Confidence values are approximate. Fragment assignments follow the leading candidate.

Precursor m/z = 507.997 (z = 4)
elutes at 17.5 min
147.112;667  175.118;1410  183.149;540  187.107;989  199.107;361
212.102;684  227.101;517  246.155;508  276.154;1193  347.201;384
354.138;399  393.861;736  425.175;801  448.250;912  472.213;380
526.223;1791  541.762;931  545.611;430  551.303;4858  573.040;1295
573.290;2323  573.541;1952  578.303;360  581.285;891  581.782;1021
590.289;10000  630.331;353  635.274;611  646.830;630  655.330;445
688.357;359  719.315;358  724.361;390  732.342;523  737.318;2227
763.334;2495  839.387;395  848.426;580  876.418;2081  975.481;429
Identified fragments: 590.289 y10++, 737.318 b7, 526.223 b5, 175.118 y1, 581.782 y10-H2O++ iso1, 541.762 y9++, 448.250 y4, 581.285 y10-H2O++, 425.175 b4, 393.861 y10+++, 212.102 PN internal, 646.830 y11++, 246.155 y2, 354.138 b3, 839.387 y7, 724.361 y6, 347.201 y3, 199.107 TP internal, 719.315 b7-H2O
Sequence: TDHATPNLPSRDFETTAR
Confidence: secure, 99%
PTMs: none | Formula: C85H133N27O31 | Explained intensity: 51% | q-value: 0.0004 | Protein match: Bleomycin resistance protein (CCNA_02873, A0A0H3CA71) | Position in protein: 2-19 | Species: Caulobacter vibrioides

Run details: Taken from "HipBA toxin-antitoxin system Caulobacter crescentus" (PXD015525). Organism of origin: Caulobacter vibrioides NA1000. Sample details: strain: NA1000; material: cells; genotype: wild type; time: exponential phase; medium: PYE; extract: SCX fraction, IMAC phosphopeptide enrichment. The protease here was trypsin. Tandem mass spectra were obtained on Q Exactive by means of HCD fragmentation.